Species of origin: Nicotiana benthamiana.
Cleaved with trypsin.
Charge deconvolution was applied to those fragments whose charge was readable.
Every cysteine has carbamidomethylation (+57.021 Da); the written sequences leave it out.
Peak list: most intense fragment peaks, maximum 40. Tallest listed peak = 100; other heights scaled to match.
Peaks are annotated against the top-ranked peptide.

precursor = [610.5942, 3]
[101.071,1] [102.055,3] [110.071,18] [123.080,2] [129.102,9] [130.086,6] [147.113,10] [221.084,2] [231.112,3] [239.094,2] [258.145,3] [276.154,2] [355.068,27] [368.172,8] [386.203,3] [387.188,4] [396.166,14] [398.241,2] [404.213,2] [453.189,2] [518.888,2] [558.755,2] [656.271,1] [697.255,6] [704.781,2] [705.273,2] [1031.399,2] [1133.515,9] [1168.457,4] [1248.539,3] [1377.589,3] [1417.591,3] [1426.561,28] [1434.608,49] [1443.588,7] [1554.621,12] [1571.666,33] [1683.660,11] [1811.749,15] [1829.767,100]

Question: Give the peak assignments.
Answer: 101.071 [imm. Q], 102.055 [imm. E], 110.071 [imm. H], 129.102 [y1-H2O+], 130.086 [y1-NH3+], 147.113 [y1+], 231.112 [a2+], 258.145 [y2-H2O+], 276.154 [y2+], 368.172 [a3+], 386.203 [y3-H2O+], 387.188 [y3-NH3+], 396.166 [b3+], 404.213 [y3+], 453.189 [b4+], 558.755 [y9-NH3++], 656.271 [b11++], 697.255 [b6+], 704.781 [b12-H2O++], 705.273 [b12-NH3++], 1133.515 [y9+], 1248.539 [y10+], 1377.589 [y11+], 1417.591 [y12-NH3+], 1426.561 [b12+], 1434.608 [y12+], 1554.621 [b13+], 1571.666 [y13+], 1683.660 [b14+], 1829.767 [parent+]

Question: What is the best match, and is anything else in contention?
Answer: (pyro)-QFHGEDQNRDTDQEK
Match confidence: very strong, 99%

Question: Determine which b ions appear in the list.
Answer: b3, b4, b6, b11, b12, b13 and b14.

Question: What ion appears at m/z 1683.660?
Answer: The peak at m/z 1683.660 is the ion b14+, which here means the first 14 residues (QFHGEDQNRDTDQE), charge 1+.